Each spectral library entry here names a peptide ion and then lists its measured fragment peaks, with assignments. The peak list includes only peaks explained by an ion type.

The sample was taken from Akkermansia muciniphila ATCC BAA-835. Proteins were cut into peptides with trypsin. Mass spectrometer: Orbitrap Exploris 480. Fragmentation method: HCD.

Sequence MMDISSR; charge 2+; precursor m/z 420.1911
104.053	43	imm(M)
112.087	4	imm(R-NH3)
158.093	2	y1-NH3
175.119	12	y1
235.093	29	a2
245.124	2	y2-NH3
247.075	3	MD internal
263.088	5	b2
332.156	6	y3-NH3
349.182	15	y3
378.115	7	b3
462.267	36	y4
560.271	3	y5-NH3
577.293	100	y5
708.334	58	y6
Chance of being right: 0.99

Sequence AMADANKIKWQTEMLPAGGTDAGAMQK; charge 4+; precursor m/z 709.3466
104.053	27	imm(M)
129.102	22	y1-H2O
141.102	32	PA-CO internal
147.113	19	y1
169.097	33	PA internal
175.090	65	a2
203.085	64	b2
226.118	30	PAG internal
275.171	22	y2
389.145	19	b4
406.212	29	y3
459.209	33	y10-H2O²⁺
460.186	16	b5
477.250	18	y4
499.213	19	PAGGTD internal
534.270	100	y5
543.255	60	y12-H2O²⁺
552.260	94	y12²⁺
605.308	93	y6
702.318	19	b7
720.333	85	y7
744.369	42	b13²⁺
800.889	16	b14-H2O²⁺
801.388	29	b14-H2O²⁺ iso1
809.889	69	b14²⁺
815.408	50	b8
821.383	20	y8
857.425	17	b15-H2O²⁺
857.924	24	b15-NH3²⁺
866.432	89	b15²⁺
878.410	26	y9
935.426	86	y10
988.452	23	y11-H2O
1006.462	47	y11
1085.501	39	y12-H2O
1103.514	31	y12
Chance of being right: 0.99

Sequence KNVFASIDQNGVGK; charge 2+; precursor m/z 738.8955
101.107	14	a1
129.102	100	y1-H2O
147.112	12	y1
186.124	25	y2-H2O
204.134	46	y2
214.118	13	NV internal
226.119	21	b2-NH3
243.145	19	b2
324.203	16	b3-H2O
325.186	17	b3-NH3
342.213	37	b3
360.225	17	y4
361.186	13	NVF internal
474.267	17	y5
489.282	19	b4
560.318	26	b5
585.300	15	y6-NH3
587.796	12	b11²⁺
602.326	29	y6
647.355	10	b6
717.352	36	y7
729.890	15	precursor-H2O²⁺
730.381	36	precursor-NH3²⁺
760.438	12	b7
830.436	20	y8
875.461	19	b8
917.468	69	y9
988.506	72	y10
1117.565	10	b10
1118.550	10	y11-NH3
1135.573	93	y11
1174.587	14	b11
1234.641	45	y12
1273.655	14	b12
1348.686	38	y13
Chance of being right: 0.99